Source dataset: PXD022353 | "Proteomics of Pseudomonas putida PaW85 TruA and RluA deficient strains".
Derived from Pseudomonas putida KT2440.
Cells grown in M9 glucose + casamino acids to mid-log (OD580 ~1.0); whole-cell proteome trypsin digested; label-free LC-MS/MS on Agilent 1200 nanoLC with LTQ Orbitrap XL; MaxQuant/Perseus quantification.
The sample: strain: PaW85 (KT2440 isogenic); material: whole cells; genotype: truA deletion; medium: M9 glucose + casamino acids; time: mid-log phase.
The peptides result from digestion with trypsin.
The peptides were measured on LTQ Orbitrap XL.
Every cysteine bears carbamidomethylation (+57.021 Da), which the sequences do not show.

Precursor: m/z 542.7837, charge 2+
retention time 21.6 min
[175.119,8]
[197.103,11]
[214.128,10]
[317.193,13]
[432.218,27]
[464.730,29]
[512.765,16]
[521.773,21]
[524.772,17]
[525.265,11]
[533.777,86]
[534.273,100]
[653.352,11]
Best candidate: GRPARDDAAR
Conf.: 90%
Formula: C42H73N19O15
Calculated monoisotopic mass: 1083.5534 Da
Precursor error: -0.5 ppm
Cleavages seen: 4 of 9
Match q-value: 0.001
Source protein: ATP-dependent RNA helicase RhlE (rhlE, Q88D48)
Protein's organism: Pseudomonas putida
Order not fixed by the main ion series: G1-R2, P3-D6
Interpreted peaks:
  175.119 y1
  197.103 b2-NH3
  214.128 b2
  317.193 y3
  432.218 y4
  533.777 precursor-H2O++
  534.273 precursor-NH3++
  653.352 b6